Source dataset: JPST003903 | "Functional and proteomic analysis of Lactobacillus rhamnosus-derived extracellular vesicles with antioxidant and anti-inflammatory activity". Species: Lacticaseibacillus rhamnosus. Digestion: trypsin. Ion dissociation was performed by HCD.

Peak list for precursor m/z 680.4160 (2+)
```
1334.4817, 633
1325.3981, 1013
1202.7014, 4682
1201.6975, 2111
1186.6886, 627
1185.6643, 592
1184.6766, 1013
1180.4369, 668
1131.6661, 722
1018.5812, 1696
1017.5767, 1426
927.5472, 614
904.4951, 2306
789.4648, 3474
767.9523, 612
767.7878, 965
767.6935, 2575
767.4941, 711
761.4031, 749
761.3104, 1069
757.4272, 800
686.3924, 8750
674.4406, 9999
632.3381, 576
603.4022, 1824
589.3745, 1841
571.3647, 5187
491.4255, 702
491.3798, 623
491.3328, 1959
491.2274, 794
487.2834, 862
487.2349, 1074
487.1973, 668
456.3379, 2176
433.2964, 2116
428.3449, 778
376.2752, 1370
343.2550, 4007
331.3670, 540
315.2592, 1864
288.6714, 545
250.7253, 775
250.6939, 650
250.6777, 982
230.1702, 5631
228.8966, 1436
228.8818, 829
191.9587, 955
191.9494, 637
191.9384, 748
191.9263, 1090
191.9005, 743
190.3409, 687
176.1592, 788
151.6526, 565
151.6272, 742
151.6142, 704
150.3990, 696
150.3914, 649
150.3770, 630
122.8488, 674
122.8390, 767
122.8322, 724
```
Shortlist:
* (+229.16)-LIDN(+0.98)AGLGK(+229.16)	very strong, 99%
Modified residues: a TMT 6/10/11-plex tag on the N-terminus, deamidation on N4 and a TMT 6/10/11-plex tag on K9 | Calculated mass: 1358.8175 Da | Precursor error: -0.0 ppm | Share of listed intensity explained: 54% | Bond coverage: 7 of 8 | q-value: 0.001 | From protein: 3-hydroxyacyl-[acyl-carrier-protein] dehydratase (fabZ, A0A0D6U5M7) | Position in protein: 118-126 | Species: Lacticaseibacillus rhamnosus | Observed mass: 1358.817 Da | Stretches of unproven order: G6-L7
Fragment ions:
ion	m/z
tag ion	230.1702
a_1	315.2592
b_1	343.2550
y_1	376.2752
a_2	428.3449
y_2	433.2964
b_2	456.3379
b_3	571.3647
y_4	603.4022
y_5	674.4406
b_4	686.3924
b_5	757.4272
y_6	789.4648
y_7	904.4951
y_8	1017.5767
y_8 iso1	1018.5812